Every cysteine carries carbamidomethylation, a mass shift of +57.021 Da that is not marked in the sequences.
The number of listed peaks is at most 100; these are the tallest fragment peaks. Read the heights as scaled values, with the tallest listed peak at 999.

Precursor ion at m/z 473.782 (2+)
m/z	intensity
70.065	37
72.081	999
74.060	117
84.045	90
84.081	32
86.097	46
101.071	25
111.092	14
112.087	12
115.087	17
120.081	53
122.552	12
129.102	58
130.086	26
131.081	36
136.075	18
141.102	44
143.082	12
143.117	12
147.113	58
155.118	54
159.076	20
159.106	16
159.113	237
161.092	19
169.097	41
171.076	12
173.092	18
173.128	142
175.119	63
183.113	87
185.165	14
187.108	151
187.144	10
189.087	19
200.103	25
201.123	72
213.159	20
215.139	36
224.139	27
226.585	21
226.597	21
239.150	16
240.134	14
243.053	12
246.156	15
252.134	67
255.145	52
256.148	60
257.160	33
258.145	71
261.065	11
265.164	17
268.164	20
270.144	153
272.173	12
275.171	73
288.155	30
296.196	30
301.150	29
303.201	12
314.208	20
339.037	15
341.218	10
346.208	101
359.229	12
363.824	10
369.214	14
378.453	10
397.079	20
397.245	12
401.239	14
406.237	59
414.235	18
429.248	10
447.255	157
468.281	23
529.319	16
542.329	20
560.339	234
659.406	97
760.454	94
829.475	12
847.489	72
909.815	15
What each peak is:
- 72.081: imm V
- 74.060: imm T
- 84.045: imm Q-NH3
- 84.081: imm K-NH3
- 86.097: imm L/I
- 101.071: imm Q
- 129.102: y1-H2O
- 130.086: y1-NH3
- 147.113: y1
- 159.113: a2
- 161.092: internal-ST-CO
- 169.097: b2-H2O
- 171.076: internal-ST-H2O
- 173.092: internal-TA
- 173.128: internal-TV-CO
- 183.113: internal-TV-H2O
- 185.165: internal-VL-CO
- 187.108: b2
- 187.144: internal-LT-CO
- 189.087: internal-ST
- 200.103: internal-AQ
- 201.123: internal-TV
- 213.159: internal-VL
- 215.139: internal-LT
- 257.160: y2-H2O
- 258.145: y2-NH3
- 270.144: b3-H2O
- 275.171: y2
- 288.155: b3
- 296.196: internal-TVL-H2O
- 301.150: internal-TAQ
- 314.208: internal-TVL
- 346.208: y3
- 369.214: b4-H2O
- 401.239: internal-STVL
- 414.235: internal-LTAQ
- 429.248: y4-H2O
- 447.255: y4
- 542.329: y5-H2O
- 560.339: y5
- 659.406: y6
- 760.454: y7
- 829.475: y8-H2O
- 847.489: y8
Sequences that fit:
#1 VSTVLTAQK: 99%
Monoisotopic mass: 945.5495 Da
Matched intensity: 78%
Bond coverage: 8 of 8
Residues the ladder does not order: none

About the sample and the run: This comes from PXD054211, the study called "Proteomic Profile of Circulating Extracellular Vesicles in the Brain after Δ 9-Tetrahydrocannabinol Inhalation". The material is from Rattus norvegicus. The study asks whether inhaled delta-9-tetrahydrocannabinol (THC) changes the protein cargo of extracellular vesicles circulating in rat cerebrospinal fluid. Male and female rats received acute (single 1 h session) or chronic (14 days) aerosolized THC or vehicle; CSF from 3 rats of the same sex and treatment was pooled per sample and EVs were analysed by label-free proteomics. Experimental condition: strain: Wistar; material: cerebrospinal fluid extracellular vesicles; extract: size-exclusion EV isolation, RIPA lysis, tryptic digest. Proteolysis: trypsin. Instrument for these spectra: Q Exactive HF-X.